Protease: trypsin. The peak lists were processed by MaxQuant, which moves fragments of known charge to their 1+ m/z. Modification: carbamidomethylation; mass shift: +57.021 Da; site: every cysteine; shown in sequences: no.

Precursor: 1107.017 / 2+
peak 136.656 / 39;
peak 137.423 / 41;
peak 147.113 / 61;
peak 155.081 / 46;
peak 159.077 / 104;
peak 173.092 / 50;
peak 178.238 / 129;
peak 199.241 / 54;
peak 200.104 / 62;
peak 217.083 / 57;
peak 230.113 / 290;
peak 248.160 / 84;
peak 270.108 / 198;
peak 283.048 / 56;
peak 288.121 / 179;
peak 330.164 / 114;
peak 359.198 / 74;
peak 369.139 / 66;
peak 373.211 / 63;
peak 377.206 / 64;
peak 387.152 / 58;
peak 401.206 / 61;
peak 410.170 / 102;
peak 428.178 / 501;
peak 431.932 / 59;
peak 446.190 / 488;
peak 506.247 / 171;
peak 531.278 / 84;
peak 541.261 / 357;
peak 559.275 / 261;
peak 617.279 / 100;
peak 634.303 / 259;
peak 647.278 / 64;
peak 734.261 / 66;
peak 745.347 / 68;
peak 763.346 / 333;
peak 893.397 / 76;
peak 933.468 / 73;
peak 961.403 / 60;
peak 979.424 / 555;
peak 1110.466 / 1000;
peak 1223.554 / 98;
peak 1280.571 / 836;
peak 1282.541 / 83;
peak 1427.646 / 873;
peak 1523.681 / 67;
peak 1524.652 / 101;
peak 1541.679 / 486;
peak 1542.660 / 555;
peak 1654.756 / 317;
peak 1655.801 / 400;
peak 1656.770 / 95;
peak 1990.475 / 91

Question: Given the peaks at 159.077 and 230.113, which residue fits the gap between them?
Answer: Observed 71.036, residue mass 71.037, matched to alanine (A).

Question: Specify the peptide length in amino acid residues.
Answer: Length: 20 residues.

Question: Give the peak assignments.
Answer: 147.113 is y1 +K, 248.160 is y2 +T, 377.206 is y3 +E, 506.247 is y4 +E, 634.303 is y5 +Q, 763.346 is y6 +E, 979.424 is y8 +SE, 1110.466 is y9 +M, 1223.554 is y10 +I, 1280.571 is y11 +G, 1427.646 is y12 +F, 1541.679 is y13 +N, 1654.756 is y14 +L, 159.077 is b2 +SA, 230.113 is b3 +A, 446.190 is b5 +TD, 559.275 is b6 +I, 933.468 is b9 +LNF, 359.198 is y3-H2O, 617.279 is y5-NH3, 745.347 is y6-H2O, 961.403 is y8-H2O, 1523.681 is y13-H2O, 1524.652 is y13-NH3, 428.178 is b5-H2O, 541.261 is b6-H2O, 531.278 is a6, 155.081 is internal AT-H2O, 173.092 is internal AT, 217.083 is internal TD, 270.108 is internal ATD-H2O, 288.121 is internal ATD, 330.164 is internal TDI, 369.139 is internal EEQ-H2O, 387.152 is internal EEQ, 401.206 is internal ATDI

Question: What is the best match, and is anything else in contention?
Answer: SAATDILNFGIMSEEQEETK (99%)

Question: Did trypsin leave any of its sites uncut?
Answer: Zero.

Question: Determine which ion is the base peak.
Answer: m/z 1110.466 = y9; the last 9 residues (MSEEQEETK), charge 1+.